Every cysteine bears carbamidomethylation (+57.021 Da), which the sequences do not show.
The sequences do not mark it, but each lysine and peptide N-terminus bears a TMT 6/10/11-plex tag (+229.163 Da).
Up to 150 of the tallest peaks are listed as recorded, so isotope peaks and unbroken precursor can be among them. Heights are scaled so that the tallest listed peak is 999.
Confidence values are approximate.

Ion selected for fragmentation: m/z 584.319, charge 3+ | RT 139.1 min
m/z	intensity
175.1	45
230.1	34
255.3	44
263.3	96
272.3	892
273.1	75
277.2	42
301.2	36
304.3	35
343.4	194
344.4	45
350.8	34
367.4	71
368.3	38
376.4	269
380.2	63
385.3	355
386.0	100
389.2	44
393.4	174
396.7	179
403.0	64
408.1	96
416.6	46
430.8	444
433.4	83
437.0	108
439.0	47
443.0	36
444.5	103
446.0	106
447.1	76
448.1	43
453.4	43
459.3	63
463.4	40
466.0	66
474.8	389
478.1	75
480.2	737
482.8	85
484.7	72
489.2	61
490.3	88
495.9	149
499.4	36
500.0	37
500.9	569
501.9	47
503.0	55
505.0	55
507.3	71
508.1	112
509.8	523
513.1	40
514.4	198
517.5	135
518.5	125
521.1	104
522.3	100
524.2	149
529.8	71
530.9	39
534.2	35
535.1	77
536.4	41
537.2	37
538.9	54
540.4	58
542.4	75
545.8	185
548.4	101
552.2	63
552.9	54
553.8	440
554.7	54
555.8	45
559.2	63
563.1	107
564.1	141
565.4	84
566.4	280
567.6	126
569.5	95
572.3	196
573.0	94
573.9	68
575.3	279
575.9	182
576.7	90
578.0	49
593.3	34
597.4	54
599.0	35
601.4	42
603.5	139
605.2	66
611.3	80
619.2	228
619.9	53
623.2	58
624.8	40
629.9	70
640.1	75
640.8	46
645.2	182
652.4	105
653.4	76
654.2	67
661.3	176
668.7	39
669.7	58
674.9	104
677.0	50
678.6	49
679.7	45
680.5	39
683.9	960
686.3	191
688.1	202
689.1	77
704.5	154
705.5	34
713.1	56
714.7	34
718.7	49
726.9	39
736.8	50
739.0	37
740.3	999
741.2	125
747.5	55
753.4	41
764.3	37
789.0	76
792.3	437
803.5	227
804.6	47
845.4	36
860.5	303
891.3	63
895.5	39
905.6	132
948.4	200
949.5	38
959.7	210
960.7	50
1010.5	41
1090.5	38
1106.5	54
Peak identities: 175.1 = y1 +R | 272.3 = y2 +P | 385.3 = y3 +L | 514.4 = y4 +E | 645.2 = y5 +M | 792.3 = y6 +M[Oxidation] | 396.7 = y6^2 | 948.4 = y8 +GV | 474.8 = y8^2 | 524.2 = y9^2 +V | 343.4 = b1 +I | 603.5 = b3 +PY | 704.5 = b4 +T | 803.5 = b5 +V | 860.5 = b6 +G | 430.8 = b6^2 | 959.7 = b7 +V | 480.2 = b7^2 | 1106.5 = b8 +M[Oxidation] | 553.8 = b8^2 | 619.2 = b9^2 +M | 683.9 = b10^2 +E | 740.3 = b11^2 +L | 686.3 = b4-H2O | 674.9 = b10-H2O^2 | 705.5 = b4 13C | 804.6 = b5 13C | 949.5 = y8 13C | 960.7 = b7 13C
Top hit: IPYTVGVM[Oxidation]MELPR [low, 60%]; else IPYTVGVMM[Oxidation]ELPR [low, 40%]
Too few site-determining ions to place the modification firmly.

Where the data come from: organism=Paratrimastix pyriformis. Conditions of this sample: material: cells; tmt channels: differential centrifugation subcellular fractions (LOPIT). The protein sample was treated with trypsin for digestion. The spectra come from Orbitrap Fusion, and fragmentation was by CID. MS2 resolution: low (0.5 m/z tolerance).